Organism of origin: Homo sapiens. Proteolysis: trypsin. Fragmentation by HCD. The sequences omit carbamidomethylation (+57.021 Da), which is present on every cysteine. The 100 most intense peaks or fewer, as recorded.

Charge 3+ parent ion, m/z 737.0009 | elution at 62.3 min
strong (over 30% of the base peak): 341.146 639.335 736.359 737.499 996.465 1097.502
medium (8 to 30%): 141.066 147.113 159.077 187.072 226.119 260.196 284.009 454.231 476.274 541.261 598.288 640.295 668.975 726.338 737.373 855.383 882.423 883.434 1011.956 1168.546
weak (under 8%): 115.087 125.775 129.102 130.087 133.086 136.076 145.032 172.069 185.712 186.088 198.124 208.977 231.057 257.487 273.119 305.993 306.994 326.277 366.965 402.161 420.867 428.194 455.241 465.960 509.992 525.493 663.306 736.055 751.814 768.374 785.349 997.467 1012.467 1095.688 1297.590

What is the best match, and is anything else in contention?
* GEPQDLSGQEATNNEYSEIK: 99%

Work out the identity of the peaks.
- y1-H2O, 129.102
- y1-NH3, 130.087
- imm. Y, 136.076
- y1, 147.113
- a2, 159.077
- int. GQ, 186.088
- b2, 187.072
- int. PQ-CO, 198.124
- int. PQ, 226.119
- y2, 260.196
- int. SGQ, 273.119
- int. PQD, 341.146
- int. SGQE, 402.161
- int. PQDL, 454.231
- y4, 476.274
- int. PQDLS, 541.261
- y5, 639.335
- b6, 640.295
- y6, 768.374
- y14^2, 785.349
- y7, 882.423
- y8, 996.465
- y8 iso1, 997.467
- y18^2, 1011.956
- y9, 1097.502
- y10, 1168.546
- y11, 1297.590

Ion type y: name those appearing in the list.
y1, y2, y4, y5, y6, y7, y8, y9, y10, y11, y14 and y18.

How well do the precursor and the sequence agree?
We calculate m/z 737.0012, so the error is -0.4 ppm.